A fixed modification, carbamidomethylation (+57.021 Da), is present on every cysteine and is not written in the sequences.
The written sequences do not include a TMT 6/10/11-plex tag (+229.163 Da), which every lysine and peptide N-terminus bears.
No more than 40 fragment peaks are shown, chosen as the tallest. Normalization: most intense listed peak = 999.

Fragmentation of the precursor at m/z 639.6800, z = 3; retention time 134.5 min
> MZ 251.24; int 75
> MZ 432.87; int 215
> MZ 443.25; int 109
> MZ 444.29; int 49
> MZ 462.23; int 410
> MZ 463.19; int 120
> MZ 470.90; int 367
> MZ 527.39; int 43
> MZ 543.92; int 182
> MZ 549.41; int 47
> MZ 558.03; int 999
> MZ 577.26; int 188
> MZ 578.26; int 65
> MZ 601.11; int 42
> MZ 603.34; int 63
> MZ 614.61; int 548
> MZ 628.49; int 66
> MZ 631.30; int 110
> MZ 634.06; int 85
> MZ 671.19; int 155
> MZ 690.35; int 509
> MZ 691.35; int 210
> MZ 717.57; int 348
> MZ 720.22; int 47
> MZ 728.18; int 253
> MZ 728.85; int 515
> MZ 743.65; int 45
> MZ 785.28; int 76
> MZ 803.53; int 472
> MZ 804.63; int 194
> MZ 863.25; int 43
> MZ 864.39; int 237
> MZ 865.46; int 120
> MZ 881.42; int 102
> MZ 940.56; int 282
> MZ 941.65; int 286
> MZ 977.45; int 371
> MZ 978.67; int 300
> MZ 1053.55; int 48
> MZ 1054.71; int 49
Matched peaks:
462.23: y4
577.26: y5
690.35: y6
803.53: y7
940.56: y8
470.90: y8++
1053.55: y9
527.39: y9++
601.11: y10++
443.25: b3
603.34: b4
864.39: b6
977.45: b7
558.03: b8++
614.61: b9++
671.19: b10++
728.85: b11++
432.87: b6++ or y11-H2O+++
463.19: y4 isotope
578.26: y5 isotope
691.35: y6 isotope
804.63: y7 isotope
865.46: b6 isotope
Peptide: GGVCNFLHLLDISSR, probability 0.99
Modifications: only the fixed ones
Monoisotopic mass: 1916.0141 Da
Mass error: +2.1 ppm
Share of listed intensity explained: 74%
Stretches of unproven order: G1-V3, I12-R15

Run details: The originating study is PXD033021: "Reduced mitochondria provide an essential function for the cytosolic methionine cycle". organism=Paratrimastix pyriformis. Sample conditions: material: cells; tmt channels: differential centrifugation subcellular fractions (LOPIT). Digested with trypsin. How were the spectra acquired? On Orbitrap Fusion, using CID. The fragment scans are low resolution (about ±0.5 m/z).